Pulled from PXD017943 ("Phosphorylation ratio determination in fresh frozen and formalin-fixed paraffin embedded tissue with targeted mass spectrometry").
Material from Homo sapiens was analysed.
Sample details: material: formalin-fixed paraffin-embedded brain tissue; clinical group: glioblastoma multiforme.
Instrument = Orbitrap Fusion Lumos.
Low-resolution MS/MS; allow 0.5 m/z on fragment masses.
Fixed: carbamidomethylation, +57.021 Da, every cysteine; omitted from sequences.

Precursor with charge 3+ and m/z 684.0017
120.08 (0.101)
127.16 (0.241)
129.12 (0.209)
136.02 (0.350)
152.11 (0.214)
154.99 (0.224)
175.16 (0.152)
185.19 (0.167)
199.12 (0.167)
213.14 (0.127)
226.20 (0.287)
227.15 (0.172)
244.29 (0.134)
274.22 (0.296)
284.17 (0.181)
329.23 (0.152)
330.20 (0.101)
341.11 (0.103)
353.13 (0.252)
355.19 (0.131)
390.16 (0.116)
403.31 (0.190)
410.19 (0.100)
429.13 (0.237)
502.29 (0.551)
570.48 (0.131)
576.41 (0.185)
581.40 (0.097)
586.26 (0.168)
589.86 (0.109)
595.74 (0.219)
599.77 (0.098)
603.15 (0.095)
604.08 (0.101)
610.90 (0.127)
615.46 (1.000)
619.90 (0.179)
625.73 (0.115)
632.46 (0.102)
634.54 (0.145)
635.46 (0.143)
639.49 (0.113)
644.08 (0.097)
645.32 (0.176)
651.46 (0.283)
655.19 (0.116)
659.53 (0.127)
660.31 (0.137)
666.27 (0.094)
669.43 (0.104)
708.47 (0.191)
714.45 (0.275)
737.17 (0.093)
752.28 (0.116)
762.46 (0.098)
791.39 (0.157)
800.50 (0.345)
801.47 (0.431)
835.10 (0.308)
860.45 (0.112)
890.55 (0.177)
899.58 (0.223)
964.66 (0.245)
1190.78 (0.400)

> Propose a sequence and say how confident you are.
GPES[Phospho]PSPKPEYSVIVEVR
Conf.: 90%
Next best: GPESPS[Phospho]PKPEYSVIVEVR (10%)
These differ only in where the modification sits.

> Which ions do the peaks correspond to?
175.16  y1
274.22  y2
403.31  y3
502.29  y4
615.46  y5
714.45  y6
801.47  y7
964.66  y8
1190.78  y10
595.74  y10++
708.47  y12++
752.28  y13++
800.50  y14++
284.17  b3
860.45  b8
835.10  y15-H3PO4++
899.58  y16-H3PO4++
353.13  b4-H3PO4
762.46  b8-H3PO4
576.41  b11-H3PO4++
619.90  b12-H3PO4++
127.16  a2
136.02  imm(Y)

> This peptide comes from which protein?
Myelin transcription factor 1 (MYT1, Q01538), residues 330 to 347.

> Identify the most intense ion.
Assignment for m/z 615.46: y5, i.e. the last 5 residues (IVEVR), charge 1+.

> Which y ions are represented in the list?
y1, y2, y3, y4, y5, y6, y7, y8, y10, y12, y13 and y14.